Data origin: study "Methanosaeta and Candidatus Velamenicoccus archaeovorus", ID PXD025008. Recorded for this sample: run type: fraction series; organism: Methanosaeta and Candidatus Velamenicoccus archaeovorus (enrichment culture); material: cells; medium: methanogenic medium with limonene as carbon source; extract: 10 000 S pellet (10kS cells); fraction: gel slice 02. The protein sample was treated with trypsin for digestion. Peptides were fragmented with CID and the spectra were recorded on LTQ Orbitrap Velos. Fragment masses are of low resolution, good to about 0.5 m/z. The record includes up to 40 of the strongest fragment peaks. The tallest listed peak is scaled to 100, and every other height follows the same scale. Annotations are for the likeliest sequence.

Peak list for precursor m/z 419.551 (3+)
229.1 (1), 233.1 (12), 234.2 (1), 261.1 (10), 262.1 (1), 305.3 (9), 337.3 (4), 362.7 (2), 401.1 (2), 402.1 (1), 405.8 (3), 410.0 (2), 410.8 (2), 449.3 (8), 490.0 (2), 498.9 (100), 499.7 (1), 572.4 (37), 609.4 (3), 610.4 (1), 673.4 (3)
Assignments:
233.1 → a2
261.1 → b2
337.3 → y6^2+
405.8 → y7^2+
449.3 → y8^2+
498.9 → y9^2+
572.4 → y10^2+
673.4 → y6
Top candidate: IFVSHPADTNR (confident)
Chemical formula: C55H85N17O17
Calculated mass: 1255.6309 Da
Matched intensity: 87%
Precursor neutral mass: 1255.631 Da